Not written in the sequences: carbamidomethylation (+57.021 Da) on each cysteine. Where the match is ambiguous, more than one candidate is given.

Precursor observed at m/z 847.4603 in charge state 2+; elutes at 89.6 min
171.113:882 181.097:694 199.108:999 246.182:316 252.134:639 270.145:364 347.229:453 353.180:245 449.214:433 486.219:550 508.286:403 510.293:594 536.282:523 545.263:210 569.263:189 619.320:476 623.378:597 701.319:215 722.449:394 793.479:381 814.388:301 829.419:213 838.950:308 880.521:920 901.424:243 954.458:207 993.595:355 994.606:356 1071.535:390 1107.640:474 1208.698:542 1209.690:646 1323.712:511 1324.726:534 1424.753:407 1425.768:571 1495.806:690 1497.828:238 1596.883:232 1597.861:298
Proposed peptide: PTATDTNLSAVLYTVK, probability 90%
Share of listed intensity explained: 80%; Backbone bonds with an ion: 13 of 15; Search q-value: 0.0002; Measured neutral mass: 1692.906 Da; Order taken from the database: P1-T2, V15-K16
Annotated peaks:
171.113,a2
181.097,b2-H2O
199.108,b2
246.182,y2
252.134,b3-H2O
270.145,b3
347.229,y3
353.180,b4-H2O
486.219,b5
510.293,y4
569.263,b6-H2O
623.378,y5
701.319,b7
722.449,y6
793.479,y7
814.388,b8
838.950,p-NH3^2
880.521,y8
901.424,b9
954.458,b10-H2O
993.595,y9
994.606,y9 M+1
1071.535,b11
1107.640,y10
1208.698,y11
1323.712,y12
1324.726,y12 M+1
1424.753,y13
1425.768,y13 M+1
1495.806,y14

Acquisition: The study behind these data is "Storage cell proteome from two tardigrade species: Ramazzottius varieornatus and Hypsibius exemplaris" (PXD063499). Species listed for the study: Ramazzottius varieornatus and Hypsibius exemplaris. The sample: material: storage cells; treatment: starved 48 h. Proteolysis: trypsin. The mass spectrometer used was Orbitrap Exploris 480, with HCD as the fragmentation method.